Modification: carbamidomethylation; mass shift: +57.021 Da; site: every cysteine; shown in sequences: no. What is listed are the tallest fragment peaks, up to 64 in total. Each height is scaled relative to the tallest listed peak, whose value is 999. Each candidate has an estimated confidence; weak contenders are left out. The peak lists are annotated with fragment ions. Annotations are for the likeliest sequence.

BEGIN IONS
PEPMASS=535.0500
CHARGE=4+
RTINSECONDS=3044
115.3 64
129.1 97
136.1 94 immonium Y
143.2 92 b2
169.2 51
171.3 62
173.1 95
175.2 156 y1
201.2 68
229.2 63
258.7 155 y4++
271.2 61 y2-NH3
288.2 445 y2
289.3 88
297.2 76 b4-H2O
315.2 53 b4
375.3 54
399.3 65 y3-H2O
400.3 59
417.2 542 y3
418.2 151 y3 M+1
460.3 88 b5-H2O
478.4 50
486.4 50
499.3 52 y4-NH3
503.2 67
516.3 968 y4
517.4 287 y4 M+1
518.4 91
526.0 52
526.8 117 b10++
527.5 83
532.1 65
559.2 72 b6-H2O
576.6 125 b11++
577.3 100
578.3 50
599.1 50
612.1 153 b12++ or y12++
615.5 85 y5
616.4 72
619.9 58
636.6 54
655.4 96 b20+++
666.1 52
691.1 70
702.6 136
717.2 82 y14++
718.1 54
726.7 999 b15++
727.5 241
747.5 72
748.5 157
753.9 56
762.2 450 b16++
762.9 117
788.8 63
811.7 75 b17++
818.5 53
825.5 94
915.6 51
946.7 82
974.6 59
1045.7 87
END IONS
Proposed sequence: AAATYVKPLHVAGGDAVVELR
Confidence: very strong, 99%
PTMs: none
Theoretical neutral mass: 2136.1691 Da
Explained intensity: 65%
Precursor neutral mass: 2136.171 Da
Stretches of unproven order: A3-T4, Y5-K7, P8-H10, A12-D15

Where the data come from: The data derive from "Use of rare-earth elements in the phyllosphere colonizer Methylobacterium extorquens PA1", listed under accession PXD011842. The specimen is from Methylorubrum extorquens PA1. Cells lysed in 8 M urea by sonication, reduced with TCEP, alkylated with iodoacetamide, trypsin-digested, C18-desalted; nanoLC on a 50 cm EASY-Spray C18 column, Orbitrap Fusion DDA top-speed with HCD and ion-trap MS2. Recorded for this sample: strain: PA1; material: bacterial cells. Digestion protease: trypsin. Instrument: Orbitrap Fusion; fragmentation: HCD. Fragment masses are of low resolution, good to about 0.5 m/z.